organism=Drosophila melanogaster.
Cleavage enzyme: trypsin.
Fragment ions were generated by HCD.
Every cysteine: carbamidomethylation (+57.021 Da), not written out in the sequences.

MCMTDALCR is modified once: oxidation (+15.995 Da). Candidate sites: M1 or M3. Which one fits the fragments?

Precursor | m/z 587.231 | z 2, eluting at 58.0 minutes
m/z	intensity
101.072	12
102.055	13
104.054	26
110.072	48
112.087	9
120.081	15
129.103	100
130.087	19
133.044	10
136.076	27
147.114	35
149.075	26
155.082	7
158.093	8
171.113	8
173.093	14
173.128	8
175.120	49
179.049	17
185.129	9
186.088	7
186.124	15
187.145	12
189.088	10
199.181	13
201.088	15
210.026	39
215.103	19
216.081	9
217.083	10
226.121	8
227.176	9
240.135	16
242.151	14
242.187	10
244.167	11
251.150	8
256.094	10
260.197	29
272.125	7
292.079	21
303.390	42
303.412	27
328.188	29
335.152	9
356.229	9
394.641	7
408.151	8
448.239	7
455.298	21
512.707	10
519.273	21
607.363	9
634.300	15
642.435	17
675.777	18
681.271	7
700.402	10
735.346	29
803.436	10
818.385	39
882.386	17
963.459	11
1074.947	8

The modification is located at M3, i.e. MCM(ox)TDALCR. Fits M3, not M1: b2 at 292.079 and y7 at 882.386.

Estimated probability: 0.99
Peak assignments:
mz,ion
104.054,imm M
112.087,imm R-NH3
133.044,imm C(cam)
158.093,y1-NH3
175.120,y1
292.079,b2
335.152,y2
448.239,y3
512.707,y8-H2O++
519.273,y4
634.300,y5
735.346,y6
818.385,y7-CH4SO
882.386,y7